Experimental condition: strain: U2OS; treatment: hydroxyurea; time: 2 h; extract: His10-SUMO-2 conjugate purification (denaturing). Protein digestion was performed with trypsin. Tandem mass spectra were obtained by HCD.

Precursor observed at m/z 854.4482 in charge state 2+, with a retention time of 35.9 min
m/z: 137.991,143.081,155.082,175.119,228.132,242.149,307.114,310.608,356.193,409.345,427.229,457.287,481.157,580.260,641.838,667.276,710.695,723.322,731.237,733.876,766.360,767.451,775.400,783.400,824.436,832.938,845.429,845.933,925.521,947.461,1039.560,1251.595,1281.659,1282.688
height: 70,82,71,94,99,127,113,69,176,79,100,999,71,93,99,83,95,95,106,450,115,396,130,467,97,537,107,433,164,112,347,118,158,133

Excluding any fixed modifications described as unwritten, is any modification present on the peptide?
Yes, specifically carbamylation on the N-terminus.

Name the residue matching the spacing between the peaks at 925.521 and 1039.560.
A gap of 114.039 fits asparagine (N), residue mass 114.043.

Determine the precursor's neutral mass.
That works out to 1706.882 Da: (m/z − 1.00728) × 2.

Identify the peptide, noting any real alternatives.
(carb)-VVNANQNASPNVPGKR (prob. 0.99)

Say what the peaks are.
b1 143.081, internal-PG 155.082, y1 175.119, b2 242.149, b3 356.193, b4 427.229, y4 457.287, y14^2 733.876, y7 767.451, p-NH3^2 845.933, y9 925.521, y10 1039.560, b12 1251.595, y12 1281.659

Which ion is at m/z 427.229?
The identity of the m/z 427.229 peak is b4: the first 4 residues (VVNA), charge 1+.